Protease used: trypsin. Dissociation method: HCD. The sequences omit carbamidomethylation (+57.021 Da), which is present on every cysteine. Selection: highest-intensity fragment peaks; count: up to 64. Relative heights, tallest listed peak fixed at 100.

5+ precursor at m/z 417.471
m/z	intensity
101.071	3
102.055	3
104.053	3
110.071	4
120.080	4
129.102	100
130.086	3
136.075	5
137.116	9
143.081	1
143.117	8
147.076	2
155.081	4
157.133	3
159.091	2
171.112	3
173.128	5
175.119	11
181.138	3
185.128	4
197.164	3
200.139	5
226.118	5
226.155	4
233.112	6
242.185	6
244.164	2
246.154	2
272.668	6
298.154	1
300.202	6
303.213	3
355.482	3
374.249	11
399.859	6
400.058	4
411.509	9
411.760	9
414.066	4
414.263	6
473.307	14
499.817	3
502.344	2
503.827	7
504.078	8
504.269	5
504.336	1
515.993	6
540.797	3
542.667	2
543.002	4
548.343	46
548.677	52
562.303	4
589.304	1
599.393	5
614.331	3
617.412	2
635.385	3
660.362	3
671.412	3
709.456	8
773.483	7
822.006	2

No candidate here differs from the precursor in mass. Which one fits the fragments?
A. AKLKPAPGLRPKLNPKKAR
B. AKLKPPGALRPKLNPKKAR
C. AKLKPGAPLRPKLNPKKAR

Best fit: C
Series b and y, matched ions: 11 for A, 11 for B and 13 for C.

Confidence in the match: 99%
Identified fragments:
175.12 y1
246.15 y2
374.25 y3
502.34 y4
599.39 y5
300.20 y5++
709.46 y12++
473.31 y12+++
773.48 y14++
515.99 y14+++
822.01 y15++
548.34 y15+++
200.14 b2
414.07 parent-NH3^5
226.12 int(PGA)
414.26 parent-NH3^5 isotope
548.68 y15+++ isotope